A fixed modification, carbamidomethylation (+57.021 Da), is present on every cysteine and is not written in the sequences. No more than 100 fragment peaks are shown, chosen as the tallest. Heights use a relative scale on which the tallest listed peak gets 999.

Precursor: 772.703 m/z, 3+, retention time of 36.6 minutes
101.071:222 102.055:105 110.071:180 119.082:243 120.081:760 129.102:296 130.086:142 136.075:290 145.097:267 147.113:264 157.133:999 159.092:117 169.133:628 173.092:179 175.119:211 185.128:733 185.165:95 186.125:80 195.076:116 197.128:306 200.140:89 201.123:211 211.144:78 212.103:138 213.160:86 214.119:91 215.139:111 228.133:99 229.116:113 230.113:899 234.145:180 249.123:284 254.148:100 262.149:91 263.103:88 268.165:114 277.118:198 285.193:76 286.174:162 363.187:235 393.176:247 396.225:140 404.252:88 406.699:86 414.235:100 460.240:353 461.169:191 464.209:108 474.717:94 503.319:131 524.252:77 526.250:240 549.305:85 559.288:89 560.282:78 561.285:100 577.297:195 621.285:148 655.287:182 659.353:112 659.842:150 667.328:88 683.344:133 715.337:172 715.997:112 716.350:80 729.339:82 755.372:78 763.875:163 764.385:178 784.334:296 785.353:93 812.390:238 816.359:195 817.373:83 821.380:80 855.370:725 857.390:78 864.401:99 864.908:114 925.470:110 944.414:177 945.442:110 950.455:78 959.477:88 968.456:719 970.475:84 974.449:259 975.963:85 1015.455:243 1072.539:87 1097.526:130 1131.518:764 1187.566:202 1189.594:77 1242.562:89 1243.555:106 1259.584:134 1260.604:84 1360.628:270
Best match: TAPVGYSYGSHVMQYGDVGISK, probability 90%; RDPTNVELFDIAQSNSEHSR picked at isotope +1, probability 5%
Another sequence also explains some of the peaks.
Formula: C103H154N26O33S; Monoisotopic mass: 2315.0892 Da; Matched intensity: 17%
Explained peaks under the best match: 101.071 (Q immonium), 110.071 (H immonium), 129.102 (y1-18), 130.086 (y1-17), 136.075 (Y immonium), 145.097 (a2), 147.113 (y1), 173.092 (b2), 234.145 (y2), 404.252 (y4), 503.319 (y5), 667.328 (y12^2), 715.337 (y20^3), 821.380 (b15^2), 864.401 (y16^2), 864.908 (y16^2 iso1), 974.449 (y18^2), 1015.455 (y19-17^2), 1097.526 (y10)
Likely also present: AITQYLAEEYSEK [z=2] - 185.128 (b2), 286.174 (b3), 363.187 (y3), 414.235 (b4), 526.250 (y4), 577.297 (b5), 784.334 (y6), 855.370 (y7), 968.456 (y8), 1131.518 (y9), 1259.584 (y10), 1360.628 (y11)

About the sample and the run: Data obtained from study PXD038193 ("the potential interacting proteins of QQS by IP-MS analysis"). The sample analysed here came from Arabidopsis thaliana. Proteins were cut into peptides with trypsin. The peptide ions were fragmented by HCD; the mass spectrometer was LTQ.